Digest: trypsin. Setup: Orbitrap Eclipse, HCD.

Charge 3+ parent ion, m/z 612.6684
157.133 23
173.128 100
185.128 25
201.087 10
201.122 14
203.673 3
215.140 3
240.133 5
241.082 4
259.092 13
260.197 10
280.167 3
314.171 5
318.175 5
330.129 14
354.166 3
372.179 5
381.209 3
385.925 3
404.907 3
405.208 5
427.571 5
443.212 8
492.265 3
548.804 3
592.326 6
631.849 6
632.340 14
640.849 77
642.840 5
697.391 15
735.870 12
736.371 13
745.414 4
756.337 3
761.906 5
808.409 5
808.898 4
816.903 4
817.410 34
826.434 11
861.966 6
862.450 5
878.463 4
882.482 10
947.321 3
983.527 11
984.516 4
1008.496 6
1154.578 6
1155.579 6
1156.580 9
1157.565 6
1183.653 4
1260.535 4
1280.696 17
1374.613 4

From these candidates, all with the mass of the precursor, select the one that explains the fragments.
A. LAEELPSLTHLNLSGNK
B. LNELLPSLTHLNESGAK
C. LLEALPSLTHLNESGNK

A, namely LAEELPSLTHLNLSGNK.

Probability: 0.90
Assignments: int. SL-28 = 173.128; y12(2+) = 640.849; b2 = 185.128; a2 = 157.133; y12 = 1280.696; y13(2+) = 697.391; y6 = 632.340; int. AEE = 330.129; int. SL = 201.122; int. EE = 259.092; y15(2+) = 826.434; y9 = 983.527; int. AE = 201.087; y8 = 882.482; b4 = 443.212; y11(2+) = 592.326; y16(2+) = 861.966; y12-18(2+) = 631.849; int. EEL = 372.179; y4 = 405.208; y3 = 318.175; b3 = 314.171; y14(2+) = 761.906; y7 = 745.414; y11 = 1183.653; int. EE-18 = 241.082; y10(2+) = 548.804; int. LT = 215.140; int. EEL-18 = 354.166; y9(2+) = 492.265